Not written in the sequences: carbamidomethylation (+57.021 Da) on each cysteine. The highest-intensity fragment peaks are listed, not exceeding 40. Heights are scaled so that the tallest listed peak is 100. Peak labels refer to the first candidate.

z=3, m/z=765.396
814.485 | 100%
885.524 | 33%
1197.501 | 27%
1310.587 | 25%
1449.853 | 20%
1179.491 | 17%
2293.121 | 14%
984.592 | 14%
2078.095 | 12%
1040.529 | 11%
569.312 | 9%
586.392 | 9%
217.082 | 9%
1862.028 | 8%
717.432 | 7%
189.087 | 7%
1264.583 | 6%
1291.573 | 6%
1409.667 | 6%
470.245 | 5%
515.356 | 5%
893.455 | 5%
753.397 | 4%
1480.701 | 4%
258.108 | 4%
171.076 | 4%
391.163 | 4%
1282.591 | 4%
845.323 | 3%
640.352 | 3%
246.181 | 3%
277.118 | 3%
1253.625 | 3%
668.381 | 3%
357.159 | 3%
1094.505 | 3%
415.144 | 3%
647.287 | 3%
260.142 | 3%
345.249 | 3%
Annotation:
246.18 → y2
345.25 → y3
515.36 → y5
586.39 → y6
717.43 → y7
814.49 → y8
885.52 → y9
984.59 → y10
1449.85 → y15
1862.03 → y19
189.09 → b2
845.32 → b8
1197.50 → b12
1310.59 → b13
1409.67 → b14
1480.70 → b15
171.08 → b2-H2O
415.14 → b4-H2O
1179.49 → b12-H2O
1282.59 → a13
357.16 → PMAG internal
470.25 → PMAGL internal
569.31 → PMAGLV internal
Likeliest peptide: TSS[Formyl]ETSSHPPGTIVAPMAGLVVK [25%]; else TSSETS[Formyl]SHPPGTIVAPMAGLVVK [15%]; else TSSETSS[Formyl]HPPGTIVAPMAGLVVK [15%]; else TSSET[Formyl]SSHPPGTIVAPMAGLVVK [10%]
These differ only in where the modification sits.
Neutral mass: 2293.166 Da

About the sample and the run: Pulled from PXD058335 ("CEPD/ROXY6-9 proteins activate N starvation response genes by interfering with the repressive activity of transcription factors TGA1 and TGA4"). Organism of origin: Arabidopsis thaliana. Sample details: strain: Col-0; material: root; treatment: biotin 150 µM, 1 h; extract: streptavidin pull-down of biotinylated proteins. Enzyme used for proteolysis: trypsin. Spectrometer: Q Exactive HF. Peaks come from MaxQuant's processed lists, in which most multiply charged fragments are given as 1+.